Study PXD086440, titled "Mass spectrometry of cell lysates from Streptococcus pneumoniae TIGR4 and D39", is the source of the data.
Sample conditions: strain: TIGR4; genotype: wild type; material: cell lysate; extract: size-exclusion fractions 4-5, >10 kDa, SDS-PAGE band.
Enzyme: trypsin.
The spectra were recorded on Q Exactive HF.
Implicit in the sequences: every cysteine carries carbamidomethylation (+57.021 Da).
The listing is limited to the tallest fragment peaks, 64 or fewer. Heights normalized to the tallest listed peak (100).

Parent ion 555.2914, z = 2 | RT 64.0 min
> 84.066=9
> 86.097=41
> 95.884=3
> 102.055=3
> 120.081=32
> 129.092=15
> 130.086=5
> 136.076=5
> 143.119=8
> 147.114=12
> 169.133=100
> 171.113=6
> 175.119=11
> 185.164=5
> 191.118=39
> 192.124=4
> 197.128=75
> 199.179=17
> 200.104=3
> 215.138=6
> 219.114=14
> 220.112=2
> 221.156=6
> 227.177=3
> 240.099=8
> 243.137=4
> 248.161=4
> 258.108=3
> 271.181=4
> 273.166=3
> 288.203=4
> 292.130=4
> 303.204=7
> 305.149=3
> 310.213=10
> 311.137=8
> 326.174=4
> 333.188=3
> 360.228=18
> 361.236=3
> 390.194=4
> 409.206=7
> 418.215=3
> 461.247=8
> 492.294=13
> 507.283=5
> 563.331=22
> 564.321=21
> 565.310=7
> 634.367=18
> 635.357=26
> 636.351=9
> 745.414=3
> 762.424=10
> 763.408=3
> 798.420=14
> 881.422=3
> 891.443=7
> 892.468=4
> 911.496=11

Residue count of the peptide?
The peptide is 10 residues long.

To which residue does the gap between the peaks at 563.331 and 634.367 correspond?
Peak-to-peak difference 71.036; matches alanine (A), residue mass 71.037.

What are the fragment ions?
y1 +R = 175.119, y2 +L = 288.203, y4 +GF = 492.294, y5 +A = 563.331, y6 +A = 634.367, y7 +Q = 762.424, b2 +AF = 219.114, y2-NH3 = 271.181, a2 = 191.118, AAG internal = 200.104, imm L/I = 86.097, imm E = 102.055, imm F = 120.081

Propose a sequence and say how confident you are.
- AFEQAAGFLR - 99%

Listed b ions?
b2.